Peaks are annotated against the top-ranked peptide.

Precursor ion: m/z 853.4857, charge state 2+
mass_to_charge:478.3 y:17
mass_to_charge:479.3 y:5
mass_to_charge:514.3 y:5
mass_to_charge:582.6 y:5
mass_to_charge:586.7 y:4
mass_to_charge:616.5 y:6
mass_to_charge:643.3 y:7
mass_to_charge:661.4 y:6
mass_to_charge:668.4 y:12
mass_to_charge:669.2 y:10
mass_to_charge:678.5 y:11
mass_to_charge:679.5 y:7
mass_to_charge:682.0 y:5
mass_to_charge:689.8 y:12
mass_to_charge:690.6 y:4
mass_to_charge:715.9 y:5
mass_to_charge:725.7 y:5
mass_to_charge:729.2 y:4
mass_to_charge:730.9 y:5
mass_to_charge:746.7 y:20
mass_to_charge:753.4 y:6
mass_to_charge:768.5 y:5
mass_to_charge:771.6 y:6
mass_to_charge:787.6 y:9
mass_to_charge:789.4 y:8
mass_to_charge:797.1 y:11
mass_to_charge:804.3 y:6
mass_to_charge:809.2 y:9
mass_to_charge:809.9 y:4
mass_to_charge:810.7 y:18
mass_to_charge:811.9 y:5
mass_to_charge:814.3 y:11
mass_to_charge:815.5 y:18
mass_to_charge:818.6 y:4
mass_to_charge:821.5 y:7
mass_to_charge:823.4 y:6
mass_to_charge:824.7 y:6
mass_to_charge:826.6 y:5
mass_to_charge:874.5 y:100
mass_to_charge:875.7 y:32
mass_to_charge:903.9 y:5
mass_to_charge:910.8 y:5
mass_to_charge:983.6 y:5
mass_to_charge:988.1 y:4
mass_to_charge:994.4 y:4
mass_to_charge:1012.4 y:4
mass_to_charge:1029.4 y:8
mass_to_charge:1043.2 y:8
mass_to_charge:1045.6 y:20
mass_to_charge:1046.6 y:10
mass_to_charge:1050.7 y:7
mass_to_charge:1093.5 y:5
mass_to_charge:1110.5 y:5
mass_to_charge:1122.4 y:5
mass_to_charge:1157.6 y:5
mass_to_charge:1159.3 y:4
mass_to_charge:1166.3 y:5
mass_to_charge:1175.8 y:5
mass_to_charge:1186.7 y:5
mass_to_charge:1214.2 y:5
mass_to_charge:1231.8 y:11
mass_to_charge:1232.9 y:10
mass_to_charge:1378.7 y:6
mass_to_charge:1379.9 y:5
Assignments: 478.3 (y4+), 479.3 (y4+ iso1), 514.3 (b5-H2O+), 616.5 (y11++), 643.3 (b6-H2O+), 678.5 (y6+), 689.8 (y12++), 746.7 (y13++), 815.5 (b7-NH3+), 874.5 (y8+), 875.7 (y8+ iso1), 1045.6 (y9+), 1046.6 (y9+ iso1), 1157.6 (y10-NH3+), 1231.8 (y11+), 1232.9 (y11+ iso1), 1378.7 (y12+), 1379.9 (y12+ iso1)
Matches: {"TLLFGEK[Carbamyl]PVTVFGVR": "good"}
Modified residues: carbamylation on K7 | Monoisotopic mass: 1704.9563 Da | Matched intensity: 51% | Backbone bonds with an ion: 7 of 14 | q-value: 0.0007 | Measured neutral mass: 1704.957 Da | Order not fixed by the main ion series: T1-L2, G5-E6, P8-V9, T10-V11, F12-R15

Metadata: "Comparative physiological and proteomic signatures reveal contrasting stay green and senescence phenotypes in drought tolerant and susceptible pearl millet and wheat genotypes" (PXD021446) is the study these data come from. Species listed for the study: Triticum aestivum and [Pennisetum] glaucum subsp. monodii. Comparative physiological and proteomic study of drought stress responses in drought-tolerant and susceptible genotypes of pearl millet (843-22B, ICTP8203) and wheat (White Fife, TRI 5630). Roots, leaves and seeds were collected from well-watered control and drought-stressed plants with four biological replicates per condition to define stay-green and senescence proteome signatures. Sample conditions: extract: total protein, SDS-PAGE pre-fractionated, in-gel tryptic digest. Proteins were proteolysed with trypsin. Instrument: LTQ Orbitrap Elite (fragmentation by CID). MS2 resolution: low (0.5 m/z tolerance).